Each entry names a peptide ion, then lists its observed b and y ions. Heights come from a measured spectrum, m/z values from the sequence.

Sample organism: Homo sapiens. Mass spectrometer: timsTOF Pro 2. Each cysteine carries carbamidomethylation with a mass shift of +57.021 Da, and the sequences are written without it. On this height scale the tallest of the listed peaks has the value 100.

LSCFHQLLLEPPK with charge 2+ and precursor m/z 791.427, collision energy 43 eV
341.2183 | 100% y3
361.1540 | 39% b3
583.3450 | 45% y5
773.3399 | 58% b6
809.5131 | 58% y7
886.4240 | 12% b7
937.5717 | 30% y8
999.5081 | 41% b8
1074.6306 | 58% y9
1338.6875 | 23% b11

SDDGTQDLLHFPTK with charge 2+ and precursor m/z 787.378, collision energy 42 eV
248.1605 | 100% y2
345.2133 | 62% y3
375.1147 | 72% b4
476.1623 | 50% b5
492.2816 | 98% y4
629.3406 | 47% y5
719.2479 | 32% b7
970.5356 | 62% y8
1199.6418 | 26% y10
1229.5433 | 17% b11

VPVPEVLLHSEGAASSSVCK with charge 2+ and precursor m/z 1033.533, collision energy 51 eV
307.1435 | 100% y2
406.2119 | 97% y3
522.2922 | 83% b5
667.3079 | 77% y6
734.4447 | 64% b7
738.3451 | 57% y7
809.3822 | 51% y8
847.5287 | 59% b8
1082.4783 | 67% y11
1219.5372 | 59% y12

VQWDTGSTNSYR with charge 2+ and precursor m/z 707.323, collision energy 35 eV
784.3584 | 100% y7
885.4061 | 69% y8
1000.4330 | 47% y9
1186.5123 | 45% y10
1239.5277 | 56% b11

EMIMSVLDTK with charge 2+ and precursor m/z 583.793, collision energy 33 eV
363.1874 | 100% y3
476.2715 | 49% y4
662.3719 | 59% y6
793.4124 | 61% y7
906.4965 | 62% y8

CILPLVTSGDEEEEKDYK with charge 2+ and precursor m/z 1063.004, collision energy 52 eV
274.1220 | 100% b2
484.2588 | 57% b4
553.2980 | 41% y4
940.4258 | 81% y7
1069.4684 | 29% y8
1328.5488 | 71% y11
1528.6649 | 35% y13

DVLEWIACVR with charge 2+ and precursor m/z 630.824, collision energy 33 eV
215.1026 | 74% b2
328.1867 | 55% b3
434.2180 | 33% y3
457.2293 | 39% b4
505.2551 | 94% y4
618.3392 | 90% y5
643.3086 | 19% b5
756.3926 | 52% b6
804.4185 | 100% y6
933.4611 | 38% y7
1046.5452 | 27% y8

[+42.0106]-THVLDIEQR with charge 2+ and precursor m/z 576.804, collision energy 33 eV
432.2201 | 50% y3
493.2769 | 38% b4
545.3042 | 96% y4
660.3311 | 100% y5
721.3879 | 56% b6
872.4836 | 60% y7

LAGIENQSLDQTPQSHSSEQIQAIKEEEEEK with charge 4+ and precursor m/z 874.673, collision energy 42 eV
242.1499 | 82% b3
276.1554 | 100% y2
355.2340 | 95% b4
405.1980 | 44% y3
484.2766 | 41% b5
517.2560 | 43% y8²⁺
598.3195 | 47% b6
616.8039 | 62% y10²⁺
726.3781 | 54% b7
792.3257 | 65% y6
801.8965 | 70% y13²⁺
860.4185 | 47% b16²⁺
888.9285 | 81% y15²⁺
920.4207 | 45% y7
957.4580 | 15% y16²⁺
1000.9740 | 81% y17²⁺
1104.5419 | 42% y9
1113.5297 | 56% y19²⁺
1232.6005 | 58% y10
1285.5963 | 54% y22²⁺
1345.6846 | 45% y11

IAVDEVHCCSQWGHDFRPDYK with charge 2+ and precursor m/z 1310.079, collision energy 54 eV
522.2559 | 63% y4
528.2664 | 100% b5
627.3348 | 73% b6
825.4254 | 54% y6
924.4244 | 77% b8
1077.5112 | 97% y8